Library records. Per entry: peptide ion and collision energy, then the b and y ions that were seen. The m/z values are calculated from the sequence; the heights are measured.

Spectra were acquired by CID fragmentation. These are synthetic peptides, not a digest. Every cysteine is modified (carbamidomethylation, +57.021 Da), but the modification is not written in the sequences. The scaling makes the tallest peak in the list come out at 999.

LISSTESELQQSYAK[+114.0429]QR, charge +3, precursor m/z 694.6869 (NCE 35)
-----
227.175 ... 30 <b2>
545.315 ... 20 <y3>
616.353 ... 30 <y4>
618.328 ... 10 <y9^2+>
682.849 ... 70 <y10^2+>
726.365 ... 30 <y11^2+>
779.416 ... 10 <y5>
790.887 ... 50 <y12^2+>
841.411 ... 30 <y13^2+>
866.448 ... 20 <y6>
884.927 ... 70 <y14^2+>
928.443 ... 999 <y15^2+>
984.985 ... 20 <y16^2+>
-----

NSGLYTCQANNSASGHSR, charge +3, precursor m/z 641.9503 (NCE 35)
-----
202.082 ... 40 <b2>
259.104 ... 70 <b3>
372.188 ... 70 <b4>
456.231 ... 20 <y4>
465.213 ... 20 <y9^2+>
500.731 ... 20 <y10^2+>
535.251 ... 40 <b5>
543.263 ... 30 <y5>
564.761 ... 30 <y11^2+>
614.300 ... 30 <y6>
695.300 ... 390 <y13^2+>
701.333 ... 10 <y7>
776.831 ... 999 <y14^2+>
833.374 ... 140 <y15^2+>
861.884 ... 539 <y16^2+>
905.400 ... 30 <y17^2+>
-----

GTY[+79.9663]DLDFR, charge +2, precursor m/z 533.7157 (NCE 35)
-----
159.076 ... 20 <b2>
175.119 ... 60 <y1>
322.187 ... 999 <y2>
402.106 ... 60 <b3>
437.214 ... 250 <y3>
454.681 ... 30 <y6^2+>
505.205 ... 280 <y7^2+>
517.133 ... 140 <b4>
550.298 ... 80 <y4>
630.217 ... 160 <b5>
665.325 ... 110 <y5>
745.244 ... 430 <b6>
892.312 ... 40 <b7>
908.355 ... 280 <y6>
-----

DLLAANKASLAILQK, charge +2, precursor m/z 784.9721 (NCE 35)
-----
229.118 ... 118 <b2>
275.171 ... 118 <y2>
342.202 ... 294 <b3>
388.255 ... 411 <y3>
413.239 ... 235 <b4>
442.745 ... 59 <b9^2+>
484.277 ... 176 <b5>
499.287 ... 118 <b10^2+>
501.340 ... 294 <y4>
534.806 ... 235 <b11^2+>
543.338 ... 118 <y10^2+>
572.377 ... 353 <y5>
578.856 ... 118 <y11^2+>
591.348 ... 118 <b12^2+>
598.320 ... 118 <b6>
614.375 ... 705 <y12^2+>
647.890 ... 176 <b13^2+>
670.917 ... 470 <y13^2+>
685.461 ... 235 <y6>
711.919 ... 118 <b14^2+>
726.414 ... 118 <b7>
727.459 ... 881 <y14^2+>
772.493 ... 529 <y7>
797.452 ... 176 <b8>
843.530 ... 999 <y8>
884.484 ... 176 <b9>
971.625 ... 353 <y9>
997.568 ... 176 <b10>
1068.605 ... 411 <b11>
1085.668 ... 588 <y10>
1156.705 ... 470 <y11>
1181.689 ... 470 <b12>
1227.742 ... 353 <y12>
1294.773 ... 235 <b13>
1422.832 ... 176 <b14>
-----

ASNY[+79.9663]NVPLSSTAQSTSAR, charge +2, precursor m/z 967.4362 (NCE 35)
-----
434.236 ... 10 <y4>
516.149 ... 20 <b4>
521.268 ... 40 <y5>
630.192 ... 20 <b5>
649.326 ... 40 <y6>
720.363 ... 30 <y7>
729.260 ... 320 <b6>
821.411 ... 30 <y8>
888.402 ... 10 <y16^2+>
908.443 ... 50 <y9>
939.397 ... 60 <b8>
995.475 ... 80 <y10>
1026.429 ... 30 <b9>
1113.461 ... 10 <b10>
1205.612 ... 999 <y12>
1214.509 ... 10 <b11>
1285.546 ... 20 <b12>
1304.680 ... 30 <y13>
1413.605 ... 30 <b13>
1418.723 ... 20 <y14>
-----

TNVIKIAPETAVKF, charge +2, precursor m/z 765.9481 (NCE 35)
-----
294.181 ... 181 <y2>
315.166 ... 74 <b3>
370.737 ... 42 <b7^2+>
393.250 ... 53 <y3>
428.250 ... 117 <b4>
431.737 ... 53 <y8^2+>
464.287 ... 42 <y4>
534.308 ... 74 <b10^2+>
552.327 ... 138 <y10^2+>
556.345 ... 96 <b5>
565.334 ... 138 <y5>
569.827 ... 159 <b11^2+>
608.869 ... 617 <y11^2+>
619.361 ... 159 <b12^2+>
658.403 ... 106 <y12^2+>
669.429 ... 584 <b6>
683.409 ... 903 <b13^2+>
694.377 ... 117 <y6>
715.424 ... 64 <y13^2+>
740.466 ... 638 <b7>
791.430 ... 553 <y7>
837.519 ... 21 <b8>
862.467 ... 563 <y8>
966.562 ... 202 <b9>
975.551 ... 563 <y9>
1067.609 ... 85 <b10>
1103.646 ... 457 <y10>
1138.647 ... 330 <b11>
1216.730 ... 106 <y11>
1237.715 ... 999 <b12>
1315.798 ... 32 <y12>
-----

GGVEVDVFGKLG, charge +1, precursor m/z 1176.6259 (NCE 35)
-----
521.308 ... 60 <y5>
557.257 ... 40 <b6>
620.377 ... 50 <y6>
656.325 ... 100 <b7>
735.404 ... 40 <y7>
803.393 ... 160 <b8>
834.472 ... 40 <y8>
860.415 ... 80 <b9>
963.515 ... 20 <y9>
988.510 ... 150 <b10>
1062.583 ... 20 <y10>
1101.594 ... 999 <b11>
-----

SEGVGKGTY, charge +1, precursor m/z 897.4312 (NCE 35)
-----
274.103 ... 90 <b3>
340.150 ... 10 <y3>
373.172 ... 250 <b4>
430.193 ... 130 <b5>
468.245 ... 320 <y4>
525.267 ... 749 <y5>
558.288 ... 480 <b6>
615.310 ... 470 <b7>
624.335 ... 170 <y6>
681.357 ... 999 <y7>
716.357 ... 979 <b8>
810.399 ... 20 <y8>
-----

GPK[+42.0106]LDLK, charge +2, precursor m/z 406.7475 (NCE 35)
-----
147.113 ... 160 <y1>
155.081 ... 60 <b2>
260.197 ... 999 <y2>
277.153 ... 10 <b5^2+>
325.187 ... 699 <b3>
329.710 ... 70 <y5^2+>
375.224 ... 220 <y3>
378.237 ... 280 <y6^2+>
438.271 ... 140 <b4>
488.308 ... 599 <y4>
553.298 ... 959 <b5>
658.413 ... 330 <y5>
666.382 ... 190 <b6>
-----

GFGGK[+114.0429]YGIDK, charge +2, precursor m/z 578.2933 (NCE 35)
-----
205.097 ... 60 <b2>
262.140 ... 350 <y2>
319.140 ... 20 <b4>
375.224 ... 90 <y3>
419.227 ... 110 <y6^2+>
432.245 ... 340 <y4>
447.727 ... 130 <b8^2+>
447.738 ... 50 <y7^2+>
476.248 ... 999 <y8^2+>
505.241 ... 40 <b9^2+>
549.783 ... 210 <y9^2+>
561.278 ... 380 <b5>
595.309 ... 400 <y5>
724.341 ... 250 <b6>
781.363 ... 70 <b7>
837.446 ... 80 <y6>
894.468 ... 519 <y7>
951.489 ... 400 <y8>
1009.474 ... 180 <b9>
-----

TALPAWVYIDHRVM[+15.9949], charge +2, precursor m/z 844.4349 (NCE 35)
-----
421.223 ... 40 <y3>
454.266 ... 50 <b5>
558.282 ... 200 <y4>
617.805 ... 60 <y9^2+>
640.345 ... 60 <b6>
673.309 ... 110 <y5>
701.850 ... 999 <y11^2+>
712.378 ... 30 <b12^2+>
739.414 ... 80 <b7>
758.392 ... 210 <y12^2+>
761.912 ... 110 <b13^2+>
786.393 ... 609 <y6>
793.911 ... 20 <y13^2+>
902.477 ... 40 <b8>
949.456 ... 260 <y7>
1015.561 ... 20 <b9>
1048.524 ... 230 <y8>
1130.588 ... 40 <b10>
1234.604 ... 60 <y9>
1267.647 ... 60 <b11>
1305.641 ... 50 <y10>
1402.694 ... 80 <y11>
1423.748 ... 10 <b12>
-----

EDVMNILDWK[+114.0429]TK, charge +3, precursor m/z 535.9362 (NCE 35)
-----
245.077 ... 10 <b2>
245.653 ... 60 <y3^2+>
248.160 ... 60 <y2>
338.692 ... 100 <y4^2+>
344.145 ... 10 <b3>
396.206 ... 559 <y5^2+>
452.748 ... 410 <y6^2+>
490.298 ... 70 <y3>
509.290 ... 519 <y7^2+>
566.311 ... 949 <y8^2+>
589.229 ... 10 <b5>
631.832 ... 999 <y9^2+>
676.378 ... 60 <y4>
681.366 ... 250 <y10^2+>
702.313 ... 50 <b6>
730.348 ... 10 <b11^2+>
738.879 ... 30 <y11^2+>
791.405 ... 130 <y5>
904.489 ... 60 <y6>
-----